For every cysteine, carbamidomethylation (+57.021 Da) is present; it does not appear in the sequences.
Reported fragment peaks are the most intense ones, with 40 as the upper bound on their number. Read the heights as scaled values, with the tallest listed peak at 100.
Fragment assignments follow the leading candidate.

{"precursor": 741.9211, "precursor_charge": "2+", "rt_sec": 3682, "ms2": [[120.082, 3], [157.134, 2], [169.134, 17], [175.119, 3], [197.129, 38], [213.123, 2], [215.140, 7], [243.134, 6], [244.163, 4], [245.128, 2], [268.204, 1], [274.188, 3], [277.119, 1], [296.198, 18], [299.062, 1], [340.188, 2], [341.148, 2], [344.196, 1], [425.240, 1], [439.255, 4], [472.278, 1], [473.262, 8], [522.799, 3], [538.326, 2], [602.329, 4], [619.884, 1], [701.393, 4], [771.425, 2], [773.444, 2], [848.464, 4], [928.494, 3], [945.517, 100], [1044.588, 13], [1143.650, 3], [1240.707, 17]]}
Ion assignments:
- 175.12: y1
- 274.19: y2
- 602.33: y5
- 701.39: y6
- 848.46: y7
- 945.52: y8
- 473.26: y8^2+
- 1044.59: y9
- 522.80: y9^2+
- 1143.65: y10
- 1240.71: y11
- 243.13: b2
- 340.19: b3
- 439.26: b4
- 538.33: b5
- 928.49: y8-NH3
- 215.14: a2
- 169.13: int(PV-CO)
- 197.13: int(PV)
- 245.13: int(PF)
- 296.20: int(PVV)
- 344.20: int(VPF)
- 425.24: int(EPVV)
- 120.08: F immonium
Peptide: IEPVVPFVAQEVR (confidence 99%)
Modifications: none
Elemental formula: C69H111N17O19
Calculated monoisotopic mass: 1481.8242 Da
Mass error: +2.3 ppm
Cleavages seen: 9 of 12
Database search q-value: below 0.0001
From protein: Basic proline-rich protein (BruAb1_1043, Q57D92)
Location: 320-332
Residues whose order the peaks leave open: I1-E2, A9-E11

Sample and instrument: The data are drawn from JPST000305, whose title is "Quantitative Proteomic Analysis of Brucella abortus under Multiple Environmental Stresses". Derived from Brucella abortus. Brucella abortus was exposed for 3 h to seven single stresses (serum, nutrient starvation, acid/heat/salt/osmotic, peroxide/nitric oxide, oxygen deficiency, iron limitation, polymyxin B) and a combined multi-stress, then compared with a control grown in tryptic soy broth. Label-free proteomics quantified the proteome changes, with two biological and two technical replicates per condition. Sample conditions: strain: 104-M; material: cells. Peptides were produced with trypsin as the protease. Acquired on Q Exactive.